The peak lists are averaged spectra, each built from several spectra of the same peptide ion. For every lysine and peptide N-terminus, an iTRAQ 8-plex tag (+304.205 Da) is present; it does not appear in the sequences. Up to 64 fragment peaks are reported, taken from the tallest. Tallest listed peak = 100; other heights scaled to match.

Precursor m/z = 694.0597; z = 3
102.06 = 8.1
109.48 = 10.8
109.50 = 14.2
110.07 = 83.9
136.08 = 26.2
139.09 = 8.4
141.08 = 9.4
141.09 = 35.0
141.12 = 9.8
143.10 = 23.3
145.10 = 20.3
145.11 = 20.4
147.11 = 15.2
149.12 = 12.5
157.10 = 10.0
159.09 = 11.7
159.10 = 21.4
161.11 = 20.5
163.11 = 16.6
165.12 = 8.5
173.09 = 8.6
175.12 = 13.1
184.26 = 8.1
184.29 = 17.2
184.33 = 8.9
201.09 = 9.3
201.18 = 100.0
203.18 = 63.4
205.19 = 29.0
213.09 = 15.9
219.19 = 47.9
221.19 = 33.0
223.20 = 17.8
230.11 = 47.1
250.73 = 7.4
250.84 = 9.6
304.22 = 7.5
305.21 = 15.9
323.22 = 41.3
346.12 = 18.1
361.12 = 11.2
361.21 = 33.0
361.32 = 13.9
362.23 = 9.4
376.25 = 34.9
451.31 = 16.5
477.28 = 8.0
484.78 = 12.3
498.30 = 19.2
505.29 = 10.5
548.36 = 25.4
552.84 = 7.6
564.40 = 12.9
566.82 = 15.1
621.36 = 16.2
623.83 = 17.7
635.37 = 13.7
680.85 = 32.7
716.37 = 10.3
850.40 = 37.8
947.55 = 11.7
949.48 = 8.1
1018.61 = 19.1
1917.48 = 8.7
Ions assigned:
m/z 451.31: y1 +K
m/z 548.36: y2 +P
m/z 947.55: y5 +GWR
m/z 1018.61: y6 +A
m/z 376.25: b1 +A
m/z 505.29: b2 +E
m/z 850.40: b5 +TED
m/z 949.48: b6 +V
m/z 477.28: a2
m/z 102.06: imm. E
m/z 159.09: imm. W
m/z 305.21: whole tag
Candidates, best first:
* AETEDVIAGWRPK (90%)
Modifications: only the fixed ones
Formula: C79[13C]14H150N24[15N]2O27
Source protein: Glutathione S-transferase DHAR3, chloroplastic (DHAR3, Q8LE52)
Protein's organism: Arabidopsis thaliana
Order not fixed by the main ion series: T3-D5, G9-R11

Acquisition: Taxonomy: Arabidopsis thaliana. These are HCD spectra.